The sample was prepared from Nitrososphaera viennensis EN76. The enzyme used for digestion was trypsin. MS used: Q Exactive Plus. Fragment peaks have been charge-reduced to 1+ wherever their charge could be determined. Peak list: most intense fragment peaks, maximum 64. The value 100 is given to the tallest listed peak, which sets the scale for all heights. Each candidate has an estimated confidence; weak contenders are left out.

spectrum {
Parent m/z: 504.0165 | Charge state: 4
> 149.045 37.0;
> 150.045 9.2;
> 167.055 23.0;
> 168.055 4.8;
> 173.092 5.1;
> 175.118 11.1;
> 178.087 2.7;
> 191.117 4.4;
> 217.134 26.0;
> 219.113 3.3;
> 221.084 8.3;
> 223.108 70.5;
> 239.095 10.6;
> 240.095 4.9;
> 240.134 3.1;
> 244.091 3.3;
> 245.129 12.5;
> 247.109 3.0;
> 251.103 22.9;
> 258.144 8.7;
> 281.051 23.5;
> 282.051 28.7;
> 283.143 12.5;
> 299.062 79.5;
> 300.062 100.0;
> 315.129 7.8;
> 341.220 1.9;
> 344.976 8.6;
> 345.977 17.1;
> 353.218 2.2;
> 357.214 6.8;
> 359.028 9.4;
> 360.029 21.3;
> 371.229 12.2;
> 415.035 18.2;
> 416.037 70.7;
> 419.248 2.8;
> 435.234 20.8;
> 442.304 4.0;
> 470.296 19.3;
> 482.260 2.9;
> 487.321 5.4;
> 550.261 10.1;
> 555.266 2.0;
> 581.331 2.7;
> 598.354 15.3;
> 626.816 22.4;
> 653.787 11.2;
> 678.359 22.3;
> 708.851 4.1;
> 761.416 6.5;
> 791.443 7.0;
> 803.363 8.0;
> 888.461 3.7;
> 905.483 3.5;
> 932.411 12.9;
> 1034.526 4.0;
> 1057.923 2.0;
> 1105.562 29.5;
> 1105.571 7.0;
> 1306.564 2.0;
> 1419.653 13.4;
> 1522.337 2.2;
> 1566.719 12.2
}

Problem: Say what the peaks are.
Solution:
175.118	y1
435.234	y3
550.261	y4
678.359	y5
791.443	y6
905.483	y7
1034.526	y8
1105.562	y9
626.816	y10^2
258.144	b2
371.229	b3
470.296	b4
598.354	b5
761.416	b6
888.461	y7-NH3
240.134	b2-H2O
353.218	b3-H2O
581.331	b5-NH3
442.304	a4
315.129	int(AEN)
341.220	int(LVQ)
357.214	int(LKD)

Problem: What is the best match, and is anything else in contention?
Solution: KELVQYFAENLKDYPR [very strong, 99%]

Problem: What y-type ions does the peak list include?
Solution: y1, y3, y4, y5, y6, y7, y8, y9 and y10.

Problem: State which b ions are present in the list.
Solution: b2, b3, b4, b5 and b6.

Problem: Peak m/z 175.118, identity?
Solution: Ion y1 is the peak at m/z 175.118: the last residue (R), charge 1+.

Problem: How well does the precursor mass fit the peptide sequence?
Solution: +0.1 ppm, based on a calculated m/z of 504.0165.